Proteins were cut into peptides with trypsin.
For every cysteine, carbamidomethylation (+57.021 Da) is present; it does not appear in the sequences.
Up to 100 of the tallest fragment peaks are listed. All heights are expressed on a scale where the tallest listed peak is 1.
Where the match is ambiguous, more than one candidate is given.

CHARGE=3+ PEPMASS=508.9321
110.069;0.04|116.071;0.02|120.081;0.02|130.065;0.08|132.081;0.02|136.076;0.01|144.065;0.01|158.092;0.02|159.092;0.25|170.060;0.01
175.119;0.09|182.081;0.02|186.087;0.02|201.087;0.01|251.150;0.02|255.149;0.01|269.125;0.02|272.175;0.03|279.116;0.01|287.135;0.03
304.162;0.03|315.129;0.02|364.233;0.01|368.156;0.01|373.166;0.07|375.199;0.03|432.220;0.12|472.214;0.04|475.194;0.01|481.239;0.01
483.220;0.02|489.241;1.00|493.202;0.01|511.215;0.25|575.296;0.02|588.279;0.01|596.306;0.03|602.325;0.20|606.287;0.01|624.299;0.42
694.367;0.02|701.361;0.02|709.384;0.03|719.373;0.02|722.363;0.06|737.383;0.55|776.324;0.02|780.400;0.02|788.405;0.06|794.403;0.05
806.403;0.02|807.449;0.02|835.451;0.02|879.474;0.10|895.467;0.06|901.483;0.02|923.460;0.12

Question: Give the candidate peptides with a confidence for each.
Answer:
1. (ac)-TTEHLLWIGGAER | high

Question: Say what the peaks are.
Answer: 175.119 -> y1, 304.162 -> y2, 375.199 -> y3, 432.220 -> y4, 489.241 -> y5, 602.325 -> y6, 788.405 -> y7, 901.483 -> y8, 144.065 -> b1, 511.215 -> b4, 624.299 -> b5, 737.383 -> b6, 923.460 -> b7, 158.092 -> y1-NH3, 287.135 -> y2-NH3, 472.214 -> y5-NH3, 493.202 -> b4-H2O, 606.287 -> b5-H2O, 719.373 -> b6-H2O, 116.071 -> a1, 483.220 -> a4, 596.306 -> a5, 709.384 -> a6, 895.467 -> a7, 186.087 -> internal GGA, 201.087 -> internal AE, 251.150 -> internal HL, 315.129 -> internal GGAE, 364.233 -> internal HLL, 368.156 -> internal TEH, 481.239 -> internal TEHL, 110.069 -> H immonium, 159.092 -> W immonium

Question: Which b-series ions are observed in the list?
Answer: b1, b4, b5, b6 and b7.

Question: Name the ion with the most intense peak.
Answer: m/z 489.241 is y5: the last 5 residues (GGAER), charge 1+.

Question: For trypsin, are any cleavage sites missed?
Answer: It has none.

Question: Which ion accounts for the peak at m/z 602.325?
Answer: m/z 602.325 is due to y6, that is, the last 6 residues (IGGAER), charge 1+.